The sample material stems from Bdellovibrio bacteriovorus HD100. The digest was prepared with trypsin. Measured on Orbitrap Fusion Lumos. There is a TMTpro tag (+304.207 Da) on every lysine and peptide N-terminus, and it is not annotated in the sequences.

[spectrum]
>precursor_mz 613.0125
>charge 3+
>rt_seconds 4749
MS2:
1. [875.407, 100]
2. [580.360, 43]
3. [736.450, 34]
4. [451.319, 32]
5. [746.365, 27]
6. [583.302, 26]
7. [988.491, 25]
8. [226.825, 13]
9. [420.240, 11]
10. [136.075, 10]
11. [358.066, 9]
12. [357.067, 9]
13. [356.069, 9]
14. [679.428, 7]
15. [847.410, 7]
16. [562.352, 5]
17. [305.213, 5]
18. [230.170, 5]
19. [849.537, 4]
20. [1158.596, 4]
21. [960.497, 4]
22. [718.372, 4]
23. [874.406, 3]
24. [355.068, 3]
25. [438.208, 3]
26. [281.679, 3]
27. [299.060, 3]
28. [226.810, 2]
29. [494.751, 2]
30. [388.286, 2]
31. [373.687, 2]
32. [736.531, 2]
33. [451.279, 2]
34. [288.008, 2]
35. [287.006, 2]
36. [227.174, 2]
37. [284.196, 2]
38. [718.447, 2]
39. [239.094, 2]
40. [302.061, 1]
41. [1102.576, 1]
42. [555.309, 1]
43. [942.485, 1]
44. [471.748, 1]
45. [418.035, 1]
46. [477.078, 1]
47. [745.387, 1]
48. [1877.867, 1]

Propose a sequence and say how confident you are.
1. DYYEILGVEK, probability 99%

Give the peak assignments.
Imm-Y: 136.075
int(IL): 227.174
y2-H2O^2: 281.679
int(ILG): 284.196
intact tag: 305.213
b1: 420.240
y1: 451.319
a2: 555.309
y2-H2O: 562.352
y2: 580.360
b2: 583.302
y3: 679.428
a3: 718.372
y4: 736.450
b3: 746.365
a4: 847.410
y5: 849.537
b4: 875.407
a5: 960.497
b5: 988.491
b7: 1158.596

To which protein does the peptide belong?
Chaperone protein DnaJ (dnaJ, Q6MNG0), residues 6 to 15.

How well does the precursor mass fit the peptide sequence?
The calculated m/z equals 613.0128; accordingly, the error equals -0.5 ppm.

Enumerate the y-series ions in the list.
y1, y2, y3, y4 and y5.